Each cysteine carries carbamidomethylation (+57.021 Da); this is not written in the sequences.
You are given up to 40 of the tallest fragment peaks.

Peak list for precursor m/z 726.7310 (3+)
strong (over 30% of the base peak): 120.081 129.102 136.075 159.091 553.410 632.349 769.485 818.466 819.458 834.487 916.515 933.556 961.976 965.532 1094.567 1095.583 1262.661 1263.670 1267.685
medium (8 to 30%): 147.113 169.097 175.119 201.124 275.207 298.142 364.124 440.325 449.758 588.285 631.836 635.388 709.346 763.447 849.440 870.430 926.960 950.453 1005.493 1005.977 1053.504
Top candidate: KLVVLSEM[Oxidation]PAEFSVDELKK
Match probability: 0.99
Mods: oxidation on M8 | Calculated mass: 2177.1654 Da | Error: +2.7 ppm | Observed mass: 2177.171 Da | Residues the ladder does not order: K1-V4, S6-E7, P9-A10, S13-V14, D15-L17
Peaks accounted for:
ion	m/z
imm F	120.081
y1-H2O	129.102
y1	147.113
y2	275.207
PAE internal	298.142
b4	440.325
b8-H2O++	449.758
b5	553.410
y11++	631.836
y5	632.349
b7	769.485
y7	818.466
b8	916.515
y8	965.532
y9	1094.567
y11	1262.661
y11 iso1	1263.670

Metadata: organism=Toxoplasma gondii ME49. Sample conditions: strain: ME49; extract: in-gel tryptic digest. Enzymatic digestion was performed using trypsin. The experiment used Orbitrap Eclipse as its mass spectrometer.